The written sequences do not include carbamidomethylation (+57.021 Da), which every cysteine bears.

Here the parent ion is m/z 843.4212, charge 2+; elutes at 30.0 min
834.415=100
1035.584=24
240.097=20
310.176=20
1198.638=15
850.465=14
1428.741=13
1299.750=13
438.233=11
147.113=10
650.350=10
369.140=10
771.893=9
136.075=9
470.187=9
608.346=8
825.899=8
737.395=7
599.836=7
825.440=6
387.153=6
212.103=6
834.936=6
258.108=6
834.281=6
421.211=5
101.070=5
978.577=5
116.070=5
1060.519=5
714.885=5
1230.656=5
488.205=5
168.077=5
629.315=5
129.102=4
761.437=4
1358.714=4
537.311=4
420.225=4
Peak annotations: 147.11 y1 +K; 310.18 y2 +Y; 438.23 y3 +Q; 537.31 y4 +V; 608.35 y5 +A; 737.40 y6 +E; 850.47 y7 +L; 978.58 y8 +K; 1035.58 y9 +G; 1198.64 y10 +Y; 599.84 y10++; 650.35 y11++ +T; 1428.74 y12 +E; 714.89 y12++; 771.89 y13++ +N; 258.11 b2 +[Acetyl]-TN; 387.15 b3 +E; 488.21 b4 +T; 129.10 y1-H2O; 420.23 y3-H2O; 421.21 y3-NH3; 240.10 b2-H2O; 369.14 b3-H2O; 470.19 b4-H2O; 116.07 a1; 834.42 prec-H2O++; 101.07 imm. Q; 136.08 imm. Y
Sequence: [Acetyl]-TNETYGKLEAVQYK (almost certain)
Modified residues: acetylation on the N-terminus | Elemental formula: C75H116N18O26 | Calculated monoisotopic mass: 1684.8308 Da | Precursor mass error: -1.8 ppm | Intensity explained: 83% | Cleavages seen: 13 of 13 | From protein: Cystatin-A (CSTA, P01040) | Residues: 31-44 | Organism: Homo sapiens | Neutral mass: 1684.828 Da | Order not shown by the fragments: none

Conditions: Organism(s): Homo sapiens. The proteins underwent trypsin digestion. Ions fragmented via HCD.